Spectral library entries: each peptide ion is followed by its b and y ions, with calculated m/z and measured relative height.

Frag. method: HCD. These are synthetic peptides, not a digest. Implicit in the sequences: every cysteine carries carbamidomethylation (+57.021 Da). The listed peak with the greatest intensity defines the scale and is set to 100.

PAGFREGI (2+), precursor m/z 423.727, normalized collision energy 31
132.102 3 y1
169.097 10 b2
226.119 2 b3
474.267 3 y4
621.336 3 y5
678.357 62 y6
715.352 2 b7
749.394 100 y7

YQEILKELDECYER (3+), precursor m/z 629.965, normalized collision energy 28
175.119 4 y1
292.129 31 b2
304.162 3 y2
314.131 2 y4++
421.172 11 b3
452.742 2 b7++
467.225 8 y3
534.256 3 b4
566.798 2 b9++
621.277 25 y9++
627.255 12 y4
647.340 2 b5
677.819 28 y10++
734.361 20 y11++
756.298 19 y5
798.882 100 y12++
862.912 15 y13++
871.325 24 y6
904.477 3 b7
984.409 16 y7
1113.452 25 y8
1132.589 2 b9
1241.547 9 y9
1354.631 4 y10

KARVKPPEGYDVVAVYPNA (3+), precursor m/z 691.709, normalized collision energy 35
204.098 20 y2
301.151 100 y3
356.240 2 b3
455.309 2 b4
464.214 13 y4
563.822 5 b10++
583.404 7 b5
621.336 28 b11++
670.870 37 b12++
720.404 32 b13++
755.922 69 b14++
805.457 43 b15++
886.988 16 b16++
906.552 2 b8

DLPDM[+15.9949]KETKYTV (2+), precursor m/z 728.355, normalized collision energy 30
118.086 2 y1
219.134 23 y2
229.118 10 b2
382.197 4 y3
423.189 2 b7++
508.260 12 y8++
510.292 3 y4
565.774 5 y9++
611.340 5 y5
614.300 100 y10++
619.292 5 b10++
670.842 16 y11++
740.383 4 y6
845.371 2 b7
868.477 5 y7
946.419 4 b8
1015.513 4 y8
1074.514 4 b9
1130.540 3 y9
1227.593 10 y10

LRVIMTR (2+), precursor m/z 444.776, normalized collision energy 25
175.119 59 y1
270.192 25 b2
276.167 5 y2
388.234 13 y6++
407.207 12 y3
482.345 21 b4
520.291 57 y4
613.385 37 b5
619.360 100 y5
714.433 43 b6

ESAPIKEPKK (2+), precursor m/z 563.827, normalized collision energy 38
147.113 57 y1
217.082 22 b2
275.208 12 y2
288.119 7 b3
371.745 3 y6++
372.261 90 y3
385.172 3 b4
420.271 89 y7++
455.790 24 y8++
490.774 4 b9++
498.256 3 b5
499.306 6 y9++
501.303 17 y4
626.351 4 b6
629.398 44 y5
742.482 22 y6
755.393 15 b7
839.535 100 y7
852.446 2 b8
910.572 18 y8
980.541 5 b9
997.604 5 y9

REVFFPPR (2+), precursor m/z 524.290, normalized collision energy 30
175.119 43 y1
272.172 16 y2
286.151 9 b2
340.182 5 b5++
369.224 23 y3
385.219 5 b3
388.708 6 b6++
532.288 26 b4
663.361 20 y5
679.356 100 b5
762.430 32 y6
776.409 6 b6
873.462 18 b7
891.472 43 y7